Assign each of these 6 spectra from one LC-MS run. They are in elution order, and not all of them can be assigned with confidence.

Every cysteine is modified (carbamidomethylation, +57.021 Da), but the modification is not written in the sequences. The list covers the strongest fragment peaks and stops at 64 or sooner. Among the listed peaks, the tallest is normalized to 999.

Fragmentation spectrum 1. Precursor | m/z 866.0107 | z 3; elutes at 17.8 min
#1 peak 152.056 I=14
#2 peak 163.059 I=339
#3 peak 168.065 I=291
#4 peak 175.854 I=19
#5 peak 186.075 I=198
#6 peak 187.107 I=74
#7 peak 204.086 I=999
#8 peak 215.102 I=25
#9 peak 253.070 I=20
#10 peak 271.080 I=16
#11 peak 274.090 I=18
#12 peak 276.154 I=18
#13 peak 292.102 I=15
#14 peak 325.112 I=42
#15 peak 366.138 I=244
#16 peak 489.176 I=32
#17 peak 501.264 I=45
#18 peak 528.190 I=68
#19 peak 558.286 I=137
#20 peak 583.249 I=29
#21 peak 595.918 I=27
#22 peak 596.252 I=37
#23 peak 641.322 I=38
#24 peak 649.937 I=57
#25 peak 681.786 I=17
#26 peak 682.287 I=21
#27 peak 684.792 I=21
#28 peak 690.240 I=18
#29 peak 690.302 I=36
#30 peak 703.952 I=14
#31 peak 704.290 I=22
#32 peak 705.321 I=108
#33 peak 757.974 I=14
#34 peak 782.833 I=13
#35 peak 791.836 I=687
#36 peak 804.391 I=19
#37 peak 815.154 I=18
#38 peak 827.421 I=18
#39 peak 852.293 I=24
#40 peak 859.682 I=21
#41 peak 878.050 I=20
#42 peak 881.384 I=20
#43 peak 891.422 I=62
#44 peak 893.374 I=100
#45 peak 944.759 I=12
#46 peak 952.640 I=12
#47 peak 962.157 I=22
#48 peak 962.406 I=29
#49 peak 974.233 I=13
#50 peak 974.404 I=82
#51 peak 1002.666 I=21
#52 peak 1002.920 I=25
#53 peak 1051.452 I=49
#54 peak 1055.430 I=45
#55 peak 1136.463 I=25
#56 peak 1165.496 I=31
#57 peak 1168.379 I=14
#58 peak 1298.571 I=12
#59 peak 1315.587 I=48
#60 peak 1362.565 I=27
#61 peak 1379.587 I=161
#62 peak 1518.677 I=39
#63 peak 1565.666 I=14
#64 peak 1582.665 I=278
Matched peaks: 168.065: HexNAc-2H2O, 186.075: HexNAc-H2O, 187.107: a2+, 204.086: HexNAc, 215.102: b2+, 276.154: y2+, 366.138: HexHexNAc, 489.176: b4+, 501.264: y4+, 528.190: Hex2HexNAc, 558.286: y5+, 583.249: y10++, 595.918: Y2+++, 596.252: Y2+++ isotope, 641.322: y6-CH4SO+, 649.937: Y3+++, 690.302: Y0++, 703.952: Y4+++, 704.290: Y4+++ isotope, 705.321: y6+, 757.974: Y5+++, 791.836: Y1++, 804.391: y7+, 827.421: y8-CH4SO+, 891.422: y8+, 893.374: Y2++, 974.404: Y3++, 1051.452: y9+, 1055.430: Y4++, 1136.463: Y5++, 1165.496: y10+, 1379.587: Y0+, 1582.665: Y1+
Proposed sequence: DVNCSVM(ox)GPQEK with an N-glycan of about 1216 Da, composition not settled [very likely]

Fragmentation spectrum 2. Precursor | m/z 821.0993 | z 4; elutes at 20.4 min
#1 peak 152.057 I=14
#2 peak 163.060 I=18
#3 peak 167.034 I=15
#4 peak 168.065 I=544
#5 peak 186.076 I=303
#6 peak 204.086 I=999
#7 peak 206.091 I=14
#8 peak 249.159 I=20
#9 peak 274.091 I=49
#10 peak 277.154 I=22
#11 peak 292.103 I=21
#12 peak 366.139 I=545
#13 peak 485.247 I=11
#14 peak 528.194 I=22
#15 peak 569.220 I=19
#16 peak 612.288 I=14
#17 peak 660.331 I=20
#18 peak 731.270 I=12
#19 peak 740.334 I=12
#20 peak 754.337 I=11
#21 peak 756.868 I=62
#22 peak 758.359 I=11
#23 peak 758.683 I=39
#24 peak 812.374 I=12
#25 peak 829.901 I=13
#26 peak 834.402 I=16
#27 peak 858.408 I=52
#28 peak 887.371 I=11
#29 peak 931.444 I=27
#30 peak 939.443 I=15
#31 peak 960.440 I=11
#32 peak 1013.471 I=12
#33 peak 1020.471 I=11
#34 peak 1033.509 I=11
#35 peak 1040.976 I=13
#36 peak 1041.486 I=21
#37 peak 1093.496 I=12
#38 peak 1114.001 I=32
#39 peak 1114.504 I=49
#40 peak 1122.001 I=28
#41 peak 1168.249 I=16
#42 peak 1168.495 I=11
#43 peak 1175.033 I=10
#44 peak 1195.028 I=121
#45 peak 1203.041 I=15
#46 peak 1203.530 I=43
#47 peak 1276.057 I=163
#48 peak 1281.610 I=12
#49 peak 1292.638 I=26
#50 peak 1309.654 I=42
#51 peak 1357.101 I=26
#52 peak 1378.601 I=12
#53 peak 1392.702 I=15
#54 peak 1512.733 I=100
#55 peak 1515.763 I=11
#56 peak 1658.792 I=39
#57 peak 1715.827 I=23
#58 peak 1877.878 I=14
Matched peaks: 168.065: HexNAc-2H2O, 186.076: HexNAc-H2O, 204.086: HexNAc, 249.159: a2+, 277.154: b2+, 366.139: HexHexNAc, 485.247: y4+, 528.194: Hex2HexNAc, 740.334: y7-NH3+, 756.868: Y1++, 829.901: Y1+Fuc++, 858.408: Y2++, 931.444: Y2+Fuc++, 939.443: Y3++, 1020.471: Y4++, 1033.509: y9+, 1309.654: Y0+, 1512.733: Y1+, 1658.792: Y1+Fuc+, 1715.827: Y2+, 1877.878: Y3+
Proposed sequence: YLYLASNHSNK plus an N-glycan near 1972 Da; its composition is open [very likely]

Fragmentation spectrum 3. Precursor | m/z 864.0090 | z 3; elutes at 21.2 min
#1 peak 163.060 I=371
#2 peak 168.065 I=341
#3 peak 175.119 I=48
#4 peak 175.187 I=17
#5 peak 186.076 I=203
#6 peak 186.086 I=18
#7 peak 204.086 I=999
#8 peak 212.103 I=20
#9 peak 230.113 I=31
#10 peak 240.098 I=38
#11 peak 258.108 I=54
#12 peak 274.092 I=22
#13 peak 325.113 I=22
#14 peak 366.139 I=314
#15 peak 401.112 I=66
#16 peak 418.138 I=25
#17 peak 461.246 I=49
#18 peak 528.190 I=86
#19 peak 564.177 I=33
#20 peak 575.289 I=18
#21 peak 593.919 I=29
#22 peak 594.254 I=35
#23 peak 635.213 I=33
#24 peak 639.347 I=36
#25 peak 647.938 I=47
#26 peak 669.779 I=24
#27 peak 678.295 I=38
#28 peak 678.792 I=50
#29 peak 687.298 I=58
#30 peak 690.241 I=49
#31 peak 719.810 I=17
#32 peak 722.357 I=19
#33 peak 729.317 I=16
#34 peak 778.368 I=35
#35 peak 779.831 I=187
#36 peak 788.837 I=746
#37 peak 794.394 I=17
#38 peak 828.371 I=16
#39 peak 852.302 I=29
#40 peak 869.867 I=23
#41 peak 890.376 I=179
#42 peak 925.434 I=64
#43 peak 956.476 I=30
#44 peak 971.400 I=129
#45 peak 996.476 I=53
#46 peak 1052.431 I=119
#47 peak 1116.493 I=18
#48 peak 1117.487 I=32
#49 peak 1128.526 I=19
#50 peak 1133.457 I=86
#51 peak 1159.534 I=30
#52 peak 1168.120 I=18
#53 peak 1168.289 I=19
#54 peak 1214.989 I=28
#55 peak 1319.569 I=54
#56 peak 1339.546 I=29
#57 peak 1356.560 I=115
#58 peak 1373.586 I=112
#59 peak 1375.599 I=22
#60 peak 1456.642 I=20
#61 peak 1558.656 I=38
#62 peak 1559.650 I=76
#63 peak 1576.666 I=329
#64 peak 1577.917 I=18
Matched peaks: 168.065: HexNAc-2H2O, 175.119: y1+, 186.076: HexNAc-H2O, 204.086: HexNAc, 230.113: a2+, 240.098: b2-H2O+, 258.108: b2+, 366.139: HexHexNAc, 401.112: b3-NH3+, 418.138: b3+, 461.246: y4+, 528.190: Hex2HexNAc, 564.177: b4-NH3+, 575.289: y5+, 593.919: Y2+++, 594.254: Y2+++ isotope, 635.213: b5-NH3+, 647.938: Y3+++, 687.298: Y0++, 722.357: y6+, 788.837: Y1++, 890.376: Y2++, 971.400: Y3++, 1052.431: Y4++, 1116.493: y9+, 1133.457: Y5++, 1373.586: Y0+, 1576.666: Y1+
Proposed sequence: QECYAFN(HexNAc2Hex5)GTQR [very likely]

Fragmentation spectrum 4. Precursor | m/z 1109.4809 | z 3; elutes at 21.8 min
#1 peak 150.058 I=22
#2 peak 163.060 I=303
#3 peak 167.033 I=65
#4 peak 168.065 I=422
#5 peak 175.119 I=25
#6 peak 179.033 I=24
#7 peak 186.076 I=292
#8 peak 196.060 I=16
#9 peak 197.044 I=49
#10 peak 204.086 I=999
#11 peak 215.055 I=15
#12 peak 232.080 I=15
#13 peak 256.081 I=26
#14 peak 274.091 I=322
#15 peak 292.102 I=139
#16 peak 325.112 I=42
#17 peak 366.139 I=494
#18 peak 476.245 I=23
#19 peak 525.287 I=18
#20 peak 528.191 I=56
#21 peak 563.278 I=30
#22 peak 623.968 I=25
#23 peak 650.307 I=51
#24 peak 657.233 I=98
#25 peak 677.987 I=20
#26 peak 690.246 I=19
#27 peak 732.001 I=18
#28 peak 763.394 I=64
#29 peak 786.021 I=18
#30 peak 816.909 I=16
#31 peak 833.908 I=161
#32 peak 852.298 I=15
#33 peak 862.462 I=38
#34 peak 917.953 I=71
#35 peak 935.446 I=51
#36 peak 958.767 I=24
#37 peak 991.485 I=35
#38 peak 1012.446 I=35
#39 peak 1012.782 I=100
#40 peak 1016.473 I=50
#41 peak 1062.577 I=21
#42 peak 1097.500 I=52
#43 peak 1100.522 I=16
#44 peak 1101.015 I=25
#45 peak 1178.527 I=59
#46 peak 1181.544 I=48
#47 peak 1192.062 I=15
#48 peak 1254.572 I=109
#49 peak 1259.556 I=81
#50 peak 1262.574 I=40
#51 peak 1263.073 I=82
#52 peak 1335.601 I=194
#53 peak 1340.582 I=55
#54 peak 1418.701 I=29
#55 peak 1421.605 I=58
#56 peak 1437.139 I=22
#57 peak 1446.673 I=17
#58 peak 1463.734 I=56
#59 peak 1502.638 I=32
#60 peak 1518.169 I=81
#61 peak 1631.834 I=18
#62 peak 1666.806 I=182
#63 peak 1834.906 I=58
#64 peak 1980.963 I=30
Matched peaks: 168.065: HexNAc-2H2O, 175.119: y1+, 186.076: HexNAc-H2O, 204.086: HexNAc, 274.091: NeuAc-H2O, 292.102: NeuAc, 366.139: HexHexNAc, 525.287: y4+, 528.191: Hex2HexNAc, 657.233: HexHexNAcNeuAc, 763.394: y6+, 917.953: Y1++, 1100.522: Y3++, 1101.015: Y3++ isotope, 1181.544: Y4++, 1262.574: Y5++, 1263.073: Y5++ isotope, 1631.834: Y0+, 1834.906: Y1+, 1980.963: Y1+Fuc+
Proposed sequence: DLGPTLAN(HexNAc3Hex4Fuc1NeuAc1)STHHNVR [very likely]

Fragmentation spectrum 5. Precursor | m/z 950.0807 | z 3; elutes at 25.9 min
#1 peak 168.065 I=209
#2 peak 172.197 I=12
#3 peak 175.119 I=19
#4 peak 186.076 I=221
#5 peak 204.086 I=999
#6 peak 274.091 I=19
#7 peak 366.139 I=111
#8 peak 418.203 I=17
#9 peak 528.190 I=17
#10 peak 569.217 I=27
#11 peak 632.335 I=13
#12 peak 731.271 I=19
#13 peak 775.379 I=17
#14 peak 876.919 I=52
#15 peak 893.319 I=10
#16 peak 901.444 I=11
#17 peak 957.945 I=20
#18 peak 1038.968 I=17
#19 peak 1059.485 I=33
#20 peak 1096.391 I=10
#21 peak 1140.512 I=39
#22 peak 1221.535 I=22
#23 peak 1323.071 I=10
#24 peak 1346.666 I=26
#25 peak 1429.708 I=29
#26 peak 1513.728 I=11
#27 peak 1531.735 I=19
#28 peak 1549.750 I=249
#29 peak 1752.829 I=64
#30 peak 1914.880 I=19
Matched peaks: 168.065: HexNAc-2H2O, 175.119: y1+, 186.076: HexNAc-H2O, 204.086: HexNAc, 366.139: HexHexNAc, 418.203: y4+, 528.190: Hex2HexNAc, 632.335: y6+, 775.379: Y1++, 876.919: Y2++, 957.945: Y3++, 1038.968: Y4++, 1346.666: Y0+, 1549.750: Y1+, 1752.829: Y2+, 1914.880: Y3+
Proposed sequence: EIVCN(HexNAc5Hex3)VTLGGER [very likely]

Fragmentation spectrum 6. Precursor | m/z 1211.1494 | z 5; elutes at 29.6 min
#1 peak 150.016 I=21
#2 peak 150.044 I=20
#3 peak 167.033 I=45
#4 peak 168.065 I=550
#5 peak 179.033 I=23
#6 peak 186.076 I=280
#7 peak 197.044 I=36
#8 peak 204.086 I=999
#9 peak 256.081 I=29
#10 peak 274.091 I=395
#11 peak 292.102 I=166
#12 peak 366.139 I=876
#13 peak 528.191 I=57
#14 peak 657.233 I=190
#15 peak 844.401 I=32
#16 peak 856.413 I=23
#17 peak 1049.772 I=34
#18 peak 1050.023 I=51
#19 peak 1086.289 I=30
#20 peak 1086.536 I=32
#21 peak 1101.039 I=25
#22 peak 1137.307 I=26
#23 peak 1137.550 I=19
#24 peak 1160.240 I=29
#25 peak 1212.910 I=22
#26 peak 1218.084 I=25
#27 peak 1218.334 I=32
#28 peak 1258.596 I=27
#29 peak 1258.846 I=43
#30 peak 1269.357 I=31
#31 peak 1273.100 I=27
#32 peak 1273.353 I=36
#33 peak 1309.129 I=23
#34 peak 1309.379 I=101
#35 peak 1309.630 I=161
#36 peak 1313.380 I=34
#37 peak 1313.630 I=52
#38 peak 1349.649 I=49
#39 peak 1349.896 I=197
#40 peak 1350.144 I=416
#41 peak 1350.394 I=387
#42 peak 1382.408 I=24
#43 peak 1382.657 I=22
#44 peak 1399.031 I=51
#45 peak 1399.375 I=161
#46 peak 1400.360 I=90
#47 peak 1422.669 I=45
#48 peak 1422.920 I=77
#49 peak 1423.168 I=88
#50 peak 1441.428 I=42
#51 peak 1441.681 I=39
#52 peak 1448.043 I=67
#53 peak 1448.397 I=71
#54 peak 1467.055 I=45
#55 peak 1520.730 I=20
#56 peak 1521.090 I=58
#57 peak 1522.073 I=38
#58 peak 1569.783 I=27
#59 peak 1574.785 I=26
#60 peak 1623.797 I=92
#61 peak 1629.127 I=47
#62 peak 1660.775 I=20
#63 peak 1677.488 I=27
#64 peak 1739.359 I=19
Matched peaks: no ion series assigned
Proposed sequence: not identified

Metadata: Proteins were digested with trypsin. Precursor fragmentation: HCD.